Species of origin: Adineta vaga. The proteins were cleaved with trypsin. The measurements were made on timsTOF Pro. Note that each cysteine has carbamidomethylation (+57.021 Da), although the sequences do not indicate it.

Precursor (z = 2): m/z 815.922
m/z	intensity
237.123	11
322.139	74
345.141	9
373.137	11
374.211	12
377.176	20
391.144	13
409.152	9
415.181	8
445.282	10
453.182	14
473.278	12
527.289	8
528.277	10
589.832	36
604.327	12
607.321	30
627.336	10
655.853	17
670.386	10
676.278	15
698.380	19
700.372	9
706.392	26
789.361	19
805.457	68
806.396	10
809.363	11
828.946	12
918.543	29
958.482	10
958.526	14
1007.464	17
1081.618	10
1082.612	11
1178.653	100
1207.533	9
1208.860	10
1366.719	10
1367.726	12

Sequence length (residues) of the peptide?
Residue count: 14.

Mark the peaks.
607.32: y5
706.39: y6 +V
805.46: y7 +V
918.54: y8 +I
1081.62: y9 +Y
1178.65: y10 +P
589.83: y10++
1366.72: y12 +GM
322.14: b3 +TYG
453.18: b4 +M
237.12: a2
473.28: PYIV internal
1082.61: y9 M+1
1367.73: y12 M+1

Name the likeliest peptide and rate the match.
1) TYGMPYIVVGDLFR - very high, 99%

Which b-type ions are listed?
b3 and b4.

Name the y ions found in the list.
y5, y6, y7, y8, y9, y10 and y12.

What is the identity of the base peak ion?
At m/z 1178.653 the ion is y10, which denotes the last 10 residues (PYIVVGDLFR), charge 1+.